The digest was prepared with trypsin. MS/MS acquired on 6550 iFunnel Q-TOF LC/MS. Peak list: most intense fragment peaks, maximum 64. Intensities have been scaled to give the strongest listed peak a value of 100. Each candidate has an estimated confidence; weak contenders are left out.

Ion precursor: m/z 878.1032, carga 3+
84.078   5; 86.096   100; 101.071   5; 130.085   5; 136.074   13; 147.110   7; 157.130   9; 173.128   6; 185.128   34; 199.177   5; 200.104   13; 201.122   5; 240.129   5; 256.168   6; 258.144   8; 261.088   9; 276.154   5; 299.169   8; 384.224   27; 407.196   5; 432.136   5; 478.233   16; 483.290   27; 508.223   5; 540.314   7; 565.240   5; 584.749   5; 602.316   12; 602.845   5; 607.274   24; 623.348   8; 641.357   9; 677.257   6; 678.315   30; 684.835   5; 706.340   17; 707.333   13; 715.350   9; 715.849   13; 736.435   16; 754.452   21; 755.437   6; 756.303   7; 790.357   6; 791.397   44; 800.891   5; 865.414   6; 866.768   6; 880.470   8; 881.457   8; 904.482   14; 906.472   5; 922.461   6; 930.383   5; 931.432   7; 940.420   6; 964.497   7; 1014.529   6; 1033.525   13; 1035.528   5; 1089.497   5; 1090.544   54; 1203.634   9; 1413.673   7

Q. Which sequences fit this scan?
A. AIAQVGTISANSDNSIGEIIAEAMEK
Conf.: very strong

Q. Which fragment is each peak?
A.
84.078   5 [?]; 86.096   100 [immonium L/I]; 101.071   5 [immonium Q]; 130.085   5 [y1-NH3]; 136.074   13 [?]; 147.110   7 [y1]; 157.130   9 [?]; 173.128   6 [int IS-CO]; 185.128   34 [b2]; 199.177   5 [?]; 200.104   13 [int AQ]; 201.122   5 [int IS]; 240.129   5 [?]; 256.168   6 [b3]; 258.144   8 [y2-H2O]; 261.088   9 [int ME]; 276.154   5 [y2]; 299.169   8 [int AQV]; 384.224   27 [b4]; 407.196   5 [y3]; 432.136   5 [?]; 478.233   16 [y4]; 483.290   27 [b5]; 508.223   5 [?]; 540.314   7 [b6]; 565.240   5 [?]; 584.749   5 [?]; 602.316   12 [y11 2+]; 602.845   5 [?]; 607.274   24 [y5]; 623.348   8 [b7-H2O]; 641.357   9 [b7]; 677.257   6 [?]; 678.315   30 [y6]; 684.835   5 [?]; 706.340   17 [?]; 707.333   13 [?]; 715.350   9 [?]; 715.849   13 [?]; 736.435   16 [b8-H2O]; 754.452   21 [b8]; 755.437   6 [?]; 756.303   7 [?]; 790.357   6 [?]; 791.397   44 [y7]; 800.891   5 [?]; 865.414   6 [?]; 866.768   6 [?]; 880.470   8 [?]; 881.457   8 [?]; 904.482   14 [y8]; 906.472   5 [?]; 922.461   6 [?]; 930.383   5 [?]; 931.432   7 [y18-NH3 2+]; 940.420   6 [?]; 964.497   7 [?]; 1014.529   6 [?]; 1033.525   13 [y9]; 1035.528   5 [?]; 1089.497   5 [?]; 1090.544   54 [y10]; 1203.634   9 [y11]; 1413.673   7 [?]

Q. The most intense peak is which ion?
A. The annotation at m/z 86.096 is immonium L/I, which stands for the immonium ion of leucine or isoleucine.

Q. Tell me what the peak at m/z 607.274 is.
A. m/z 607.274 is y5: the last 5 residues (EAMEK), charge 1+.

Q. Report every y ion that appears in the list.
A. y1, y2, y3, y4, y5, y6, y7, y8, y9, y10 and y11.

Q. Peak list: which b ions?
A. b2, b3, b4, b5, b6, b7 and b8.